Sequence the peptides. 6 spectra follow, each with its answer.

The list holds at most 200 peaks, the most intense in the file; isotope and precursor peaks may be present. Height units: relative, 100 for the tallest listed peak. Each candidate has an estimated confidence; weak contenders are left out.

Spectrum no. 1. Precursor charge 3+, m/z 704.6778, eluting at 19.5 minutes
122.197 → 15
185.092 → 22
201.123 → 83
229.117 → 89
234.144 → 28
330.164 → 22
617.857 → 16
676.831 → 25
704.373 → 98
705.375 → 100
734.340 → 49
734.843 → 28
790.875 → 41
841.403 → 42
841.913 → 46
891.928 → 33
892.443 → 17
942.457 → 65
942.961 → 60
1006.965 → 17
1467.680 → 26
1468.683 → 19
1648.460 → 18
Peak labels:
ion	m/z
y2	234.144
y13 2+	676.831
y14	1467.680
y14 2+	734.340
y15 2+	790.875
y16 2+	841.403
y17 2+	891.928
y18 2+	942.457
y19 2+	1006.965
b2	229.117
b3	330.164
a2	201.123
y14 2+ isotope	734.843
y18 2+ isotope	942.961
y14 isotope	1468.683
Interpretation: VETTTIDASGDEKTTVETSK
Chance of being right: 90%
Molecular formula: C86H146N22O39
Theoretical neutral mass: 2111.0118 Da
Intensity explained: 65%
Protein match: Arrestin C-terminal-like domain-containing protein (arrd-25, Q17624)
Residues: 462-481
Measured neutral mass: 2111.012 Da

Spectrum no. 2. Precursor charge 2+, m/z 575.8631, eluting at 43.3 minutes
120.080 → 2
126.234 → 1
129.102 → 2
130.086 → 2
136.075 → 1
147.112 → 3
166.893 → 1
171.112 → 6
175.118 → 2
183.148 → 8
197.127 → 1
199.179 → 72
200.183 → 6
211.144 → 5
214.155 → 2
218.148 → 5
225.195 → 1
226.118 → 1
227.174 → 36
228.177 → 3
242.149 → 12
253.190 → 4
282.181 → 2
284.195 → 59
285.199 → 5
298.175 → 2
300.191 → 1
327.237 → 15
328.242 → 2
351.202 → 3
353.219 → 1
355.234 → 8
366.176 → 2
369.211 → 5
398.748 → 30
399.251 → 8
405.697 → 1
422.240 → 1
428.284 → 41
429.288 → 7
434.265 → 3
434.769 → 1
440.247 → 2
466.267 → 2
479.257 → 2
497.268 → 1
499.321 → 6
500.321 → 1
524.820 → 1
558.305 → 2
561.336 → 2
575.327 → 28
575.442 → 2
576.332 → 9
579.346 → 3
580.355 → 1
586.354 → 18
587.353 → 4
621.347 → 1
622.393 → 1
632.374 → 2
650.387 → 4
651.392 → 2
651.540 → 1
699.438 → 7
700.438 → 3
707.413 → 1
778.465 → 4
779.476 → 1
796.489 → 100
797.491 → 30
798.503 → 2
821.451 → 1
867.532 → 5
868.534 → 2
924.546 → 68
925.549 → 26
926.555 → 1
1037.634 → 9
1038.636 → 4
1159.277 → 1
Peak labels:
ion	m/z
y1	147.112
y2	218.148
y4	428.284
y5	499.321
y6	586.354
y7	699.438
y8	796.489
y8 2+	398.748
y9	867.532
y9 2+	434.265
y10	924.546
y11	1037.634
b2	227.174
b3	284.195
b4	355.234
y1-H2O	129.102
y1-NH3	130.086
a2	199.179
a4	327.237
internal LG	171.112
internal PL-CO	183.148
internal PL	211.144
internal GAP	226.118
internal LGA	242.149
internal APL	282.181
internal PLS	298.175
internal APLA	353.219
internal APLS	369.211
internal PLSAP	466.267
internal PLSAPL	579.346
a2 isotope	200.183
b2 isotope	228.177
b3 isotope	285.199
a4 isotope	328.242
y8 2+ isotope	399.251
y4 isotope	429.288
y9 2+ isotope	434.769
y5 isotope	500.321
internal PLSAPL isotope	580.355
y6 isotope	587.353
y7 isotope	700.438
y8 isotope	797.491
y9 isotope	868.534
y10 isotope	925.549
y10 2nd isotope	926.555
y11 isotope	1038.636
Interpretation: ILGAPLSAPLAK
Chance of being right: 99%
Molecular formula: C54H95N13O14
Theoretical neutral mass: 1149.7121 Da
Intensity explained: 87%
Protein match: Leucine--tRNA ligase (lars-1, Q09996)
Residues: 358-369
Measured neutral mass: 1149.712 Da

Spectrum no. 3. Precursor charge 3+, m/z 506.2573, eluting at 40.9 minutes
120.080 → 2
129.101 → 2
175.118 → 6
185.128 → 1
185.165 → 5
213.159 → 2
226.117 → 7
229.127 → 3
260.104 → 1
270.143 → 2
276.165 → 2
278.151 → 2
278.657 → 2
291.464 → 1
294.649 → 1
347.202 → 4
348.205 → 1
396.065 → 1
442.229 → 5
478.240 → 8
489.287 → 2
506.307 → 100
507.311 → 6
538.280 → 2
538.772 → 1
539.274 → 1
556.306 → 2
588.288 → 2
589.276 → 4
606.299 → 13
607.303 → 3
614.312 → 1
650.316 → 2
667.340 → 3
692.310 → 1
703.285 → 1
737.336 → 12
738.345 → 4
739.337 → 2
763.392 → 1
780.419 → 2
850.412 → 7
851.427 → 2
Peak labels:
ion	m/z
y1	175.118
y2	276.165
y3	347.202
y4	478.240
y5	606.299
y6	737.336
y7	850.412
b2	213.159
b4	442.229
b5	539.274
b6	667.340
b7	780.419
y5-H2O	588.288
y5-NH3	589.276
y5-H2O 2+	294.649
b6-NH3	650.316
b7-NH3	763.392
a2	185.165
internal PQ	226.117
internal MQ	260.104
y3 isotope	348.205
y5 isotope	607.303
y6 isotope	738.345
Interpretation: VLDNPQIMQMATR
Chance of being right: 99%
Molecular formula: C63H109N19O20S2
Theoretical neutral mass: 1515.7538 Da
Intensity explained: 42%
Protein match: 26S proteasome non-ATPase regulatory subunit 13 (rpn-9, Q22253)
Residues: 349-361
Measured neutral mass: 1515.750 Da

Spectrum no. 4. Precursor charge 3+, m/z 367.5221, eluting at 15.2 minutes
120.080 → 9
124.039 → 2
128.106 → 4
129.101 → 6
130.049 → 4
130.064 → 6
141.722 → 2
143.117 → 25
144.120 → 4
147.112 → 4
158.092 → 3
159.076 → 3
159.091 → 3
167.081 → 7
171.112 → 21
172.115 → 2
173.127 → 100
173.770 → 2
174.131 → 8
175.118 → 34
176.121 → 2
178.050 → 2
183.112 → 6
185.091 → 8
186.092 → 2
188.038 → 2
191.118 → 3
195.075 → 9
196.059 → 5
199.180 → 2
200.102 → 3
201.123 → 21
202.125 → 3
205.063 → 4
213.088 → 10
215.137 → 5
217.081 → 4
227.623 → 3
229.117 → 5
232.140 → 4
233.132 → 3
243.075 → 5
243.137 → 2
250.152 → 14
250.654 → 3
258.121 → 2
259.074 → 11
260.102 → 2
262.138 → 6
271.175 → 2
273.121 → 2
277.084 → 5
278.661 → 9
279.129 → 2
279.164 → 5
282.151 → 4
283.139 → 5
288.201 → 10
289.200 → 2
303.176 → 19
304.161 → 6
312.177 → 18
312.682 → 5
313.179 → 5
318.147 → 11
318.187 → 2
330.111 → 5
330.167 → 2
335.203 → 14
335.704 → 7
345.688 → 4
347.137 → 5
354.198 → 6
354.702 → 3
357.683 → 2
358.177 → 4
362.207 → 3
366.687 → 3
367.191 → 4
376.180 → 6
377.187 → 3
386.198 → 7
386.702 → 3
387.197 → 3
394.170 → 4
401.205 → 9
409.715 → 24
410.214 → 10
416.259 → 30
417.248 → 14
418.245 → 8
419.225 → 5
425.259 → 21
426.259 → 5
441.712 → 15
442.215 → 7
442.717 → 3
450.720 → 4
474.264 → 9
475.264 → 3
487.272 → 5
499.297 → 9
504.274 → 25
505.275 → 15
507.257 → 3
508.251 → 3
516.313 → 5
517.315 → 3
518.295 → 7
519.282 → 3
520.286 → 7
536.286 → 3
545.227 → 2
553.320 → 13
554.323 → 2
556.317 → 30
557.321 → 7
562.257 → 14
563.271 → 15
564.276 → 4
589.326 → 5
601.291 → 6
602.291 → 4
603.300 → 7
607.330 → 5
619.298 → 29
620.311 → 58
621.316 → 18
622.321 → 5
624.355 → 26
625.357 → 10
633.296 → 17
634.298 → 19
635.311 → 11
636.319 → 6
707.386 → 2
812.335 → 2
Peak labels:
ion	m/z
y1	175.118
y2	312.177
y3	425.259
y4	553.320
y5	624.355
y6 2+	386.198
y7 2+	450.720
y8 2+	507.257
b2	201.123
b3	330.167
y1-NH3	158.092
y4-NH3	536.286
y5-NH3	607.330
y6-CH4SO 2+	354.198
y7-H2O 2+	441.712
y8-CH4SO 2+	475.264
b2-H2O	183.112
a2	173.127
internal M[Oxidation]AQ	347.137
a2 isotope	174.131
y1 isotope	176.121
b2 isotope	202.125
y2 isotope	313.179
y6-CH4SO 2+ isotope	354.702
y6 2+ isotope	386.702
y3 isotope	426.259
y7-H2O 2+ isotope	442.215
y7-H2O 2+ 2nd isotope	442.717
y4 isotope	554.323
y5 isotope	625.357
Interpretation: SLEM[Oxidation]AQLHR
Chance of being right: 99%
Molecular formula: C45H77N15O15S
Theoretical neutral mass: 1099.5444 Da
Intensity explained: 30%
Measured neutral mass: 1099.544 Da

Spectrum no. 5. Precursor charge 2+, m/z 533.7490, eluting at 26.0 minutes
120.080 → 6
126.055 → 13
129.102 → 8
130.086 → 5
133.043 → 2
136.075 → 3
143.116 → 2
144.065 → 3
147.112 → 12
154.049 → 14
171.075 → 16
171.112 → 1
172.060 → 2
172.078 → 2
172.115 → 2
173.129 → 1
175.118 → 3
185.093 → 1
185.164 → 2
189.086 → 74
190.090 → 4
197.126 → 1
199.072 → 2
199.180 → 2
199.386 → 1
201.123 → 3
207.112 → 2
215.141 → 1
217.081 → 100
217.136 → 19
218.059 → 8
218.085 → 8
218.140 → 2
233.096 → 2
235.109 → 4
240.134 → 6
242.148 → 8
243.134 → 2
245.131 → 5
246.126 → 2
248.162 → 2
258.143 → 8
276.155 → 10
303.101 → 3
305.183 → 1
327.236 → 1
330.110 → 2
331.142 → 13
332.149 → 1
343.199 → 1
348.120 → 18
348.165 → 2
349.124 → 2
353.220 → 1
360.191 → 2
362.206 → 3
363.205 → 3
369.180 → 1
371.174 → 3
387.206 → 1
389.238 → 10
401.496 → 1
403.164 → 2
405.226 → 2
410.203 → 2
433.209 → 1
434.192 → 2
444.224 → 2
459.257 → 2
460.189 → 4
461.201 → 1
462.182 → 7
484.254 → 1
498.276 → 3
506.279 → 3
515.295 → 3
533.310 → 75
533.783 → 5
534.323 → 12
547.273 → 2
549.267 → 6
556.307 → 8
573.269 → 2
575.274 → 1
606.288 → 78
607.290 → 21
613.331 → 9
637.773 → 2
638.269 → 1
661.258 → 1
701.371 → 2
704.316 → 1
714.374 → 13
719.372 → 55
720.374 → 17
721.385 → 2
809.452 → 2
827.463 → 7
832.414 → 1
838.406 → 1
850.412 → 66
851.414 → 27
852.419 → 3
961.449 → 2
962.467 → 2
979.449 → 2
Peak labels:
ion	m/z
y1	147.112
y2	276.155
y3	389.238
y4	549.267
y5	606.288
y6	719.372
y6 2+	360.191
y7	850.412
y8	979.449
b2	217.081
b3	348.120
b4	461.201
y1-H2O	129.102
y1-NH3	130.086
y2-H2O	258.143
y8-H2O	961.449
b2-H2O	199.072
b3-H2O	330.110
a2	189.086
a4	433.209
internal IG-CO	143.116
internal IG	171.112
internal MI-CO	217.136
internal GC[Carbamidomethyl]	218.059
internal IE	243.134
internal MI	245.131
internal IGC[Carbamidomethyl]	331.142
internal C[Carbamidomethyl]IE	403.164
internal IGC[Carbamidomethyl]I	444.224
internal MIGC[Carbamidomethyl]	462.182
C(cam) immonium	133.043
a2 isotope	190.090
b2 isotope	218.085
internal MI-CO isotope	218.140
b3 isotope	349.124
y5 isotope	607.290
y6 isotope	720.374
y7 isotope	851.414
y7 2nd isotope	852.419
Interpretation: SEMIGC[Carbamidomethyl]IEK
Chance of being right: 99%
Molecular formula: C43H75N11O16S2
Theoretical neutral mass: 1065.4835 Da
Intensity explained: 67%
Protein match: Small ribosomal subunit protein eS1 (rps-3A, P48154)
Residues: 164-172
Measured neutral mass: 1065.483 Da

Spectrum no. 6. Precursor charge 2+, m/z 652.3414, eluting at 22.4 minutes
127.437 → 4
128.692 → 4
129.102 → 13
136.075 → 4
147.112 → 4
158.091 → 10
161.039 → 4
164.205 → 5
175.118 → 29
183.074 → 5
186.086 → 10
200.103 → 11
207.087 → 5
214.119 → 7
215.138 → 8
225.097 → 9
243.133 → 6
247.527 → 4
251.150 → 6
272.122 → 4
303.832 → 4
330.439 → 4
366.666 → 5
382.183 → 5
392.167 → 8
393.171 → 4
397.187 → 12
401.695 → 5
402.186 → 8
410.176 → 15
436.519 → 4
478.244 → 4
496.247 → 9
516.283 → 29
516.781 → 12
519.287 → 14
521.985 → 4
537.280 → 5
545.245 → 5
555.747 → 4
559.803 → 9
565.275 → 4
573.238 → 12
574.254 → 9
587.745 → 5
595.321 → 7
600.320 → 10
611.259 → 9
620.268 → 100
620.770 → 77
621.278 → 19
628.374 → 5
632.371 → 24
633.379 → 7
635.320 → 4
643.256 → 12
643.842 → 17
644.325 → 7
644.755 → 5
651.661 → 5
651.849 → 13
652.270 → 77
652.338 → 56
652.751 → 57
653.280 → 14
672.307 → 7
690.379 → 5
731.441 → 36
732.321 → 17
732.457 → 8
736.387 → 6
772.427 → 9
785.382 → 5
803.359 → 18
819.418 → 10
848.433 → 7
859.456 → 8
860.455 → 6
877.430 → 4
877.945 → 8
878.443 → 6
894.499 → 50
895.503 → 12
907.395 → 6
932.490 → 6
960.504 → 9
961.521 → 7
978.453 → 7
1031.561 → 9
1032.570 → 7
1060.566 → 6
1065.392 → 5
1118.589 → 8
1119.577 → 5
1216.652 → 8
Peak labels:
ion	m/z
y1	175.118
y5	519.287
y6	632.371
y7	731.441
y8	894.499
y9	1031.561
y9 2+	516.283
y10	1118.589
y10 2+	559.803
y11 2+	595.321
b2	186.086
b4	410.176
b5	573.238
b6	672.307
b7	785.382
b11 2+	565.275
b4-H2O	392.167
a2	158.091
a4	382.183
a5	545.245
prec 2+	652.338
Y immonium	136.075
b4-H2O isotope	393.171
y9 2+ isotope	516.781
y6 isotope	633.379
y8 isotope	895.503
y9 isotope	1032.570
Interpretation: NASHYVISTVGR
Chance of being right: 99%
Molecular formula: C56H90N18O18
Theoretical neutral mass: 1302.6680 Da
Intensity explained: 34%
Protein match: Uncharacterized protein C13G5.2 (C13G5.2, P34327)
Residues: 117-128
Measured neutral mass: 1302.668 Da

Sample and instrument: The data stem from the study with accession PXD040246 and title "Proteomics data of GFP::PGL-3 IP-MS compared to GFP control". Sample: Caenorhabditis elegans. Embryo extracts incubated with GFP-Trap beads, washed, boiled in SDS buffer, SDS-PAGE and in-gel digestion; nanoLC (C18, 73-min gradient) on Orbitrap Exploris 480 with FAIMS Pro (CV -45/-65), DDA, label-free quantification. Sample details: material: embryos; treatment: heat stress (26 °C); extract: GFP-Trap immunoprecipitation. Digestion protease: trypsin. How were the spectra acquired? On Orbitrap Exploris 480, using HCD.